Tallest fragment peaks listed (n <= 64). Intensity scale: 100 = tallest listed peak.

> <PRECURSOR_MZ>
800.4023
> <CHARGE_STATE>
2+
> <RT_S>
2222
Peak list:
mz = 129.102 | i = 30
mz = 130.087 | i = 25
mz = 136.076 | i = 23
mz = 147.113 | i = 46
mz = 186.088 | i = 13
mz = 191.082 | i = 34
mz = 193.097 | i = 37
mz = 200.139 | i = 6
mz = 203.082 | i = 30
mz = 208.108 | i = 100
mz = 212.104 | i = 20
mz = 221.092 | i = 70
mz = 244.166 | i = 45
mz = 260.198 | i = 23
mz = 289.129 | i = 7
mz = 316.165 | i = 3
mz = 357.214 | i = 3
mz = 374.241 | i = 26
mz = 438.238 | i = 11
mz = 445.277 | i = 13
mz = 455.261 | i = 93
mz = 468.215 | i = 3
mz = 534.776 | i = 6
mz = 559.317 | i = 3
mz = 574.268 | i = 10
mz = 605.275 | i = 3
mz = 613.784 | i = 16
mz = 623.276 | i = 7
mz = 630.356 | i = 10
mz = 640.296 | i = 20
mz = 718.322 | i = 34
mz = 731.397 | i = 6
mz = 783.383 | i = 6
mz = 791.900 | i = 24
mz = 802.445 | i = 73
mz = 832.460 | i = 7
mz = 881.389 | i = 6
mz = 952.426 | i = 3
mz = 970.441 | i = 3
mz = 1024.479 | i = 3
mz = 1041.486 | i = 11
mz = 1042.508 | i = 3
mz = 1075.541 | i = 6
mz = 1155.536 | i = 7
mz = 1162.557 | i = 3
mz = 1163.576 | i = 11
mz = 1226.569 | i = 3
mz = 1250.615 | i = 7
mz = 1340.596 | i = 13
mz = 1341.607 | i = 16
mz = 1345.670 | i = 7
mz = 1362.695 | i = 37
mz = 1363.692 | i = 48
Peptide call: unassigned

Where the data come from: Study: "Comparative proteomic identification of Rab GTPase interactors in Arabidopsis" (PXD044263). Species of origin: Arabidopsis thaliana. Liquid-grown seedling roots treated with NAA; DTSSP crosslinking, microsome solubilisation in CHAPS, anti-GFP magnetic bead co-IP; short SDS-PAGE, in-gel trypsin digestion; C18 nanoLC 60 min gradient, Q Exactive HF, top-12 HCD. Recorded for this sample: strain: Col-0; material: roots; treatment: naphthyl acetic acid; dose: 5 µM; time: 3 days after treatment (17 days growth); medium: 0.3x Murashige and Skoog, 1% sucrose, liquid; extract: anti-GFP co-immunoprecipitation of crosslinked microsomes. The digest was prepared with trypsin.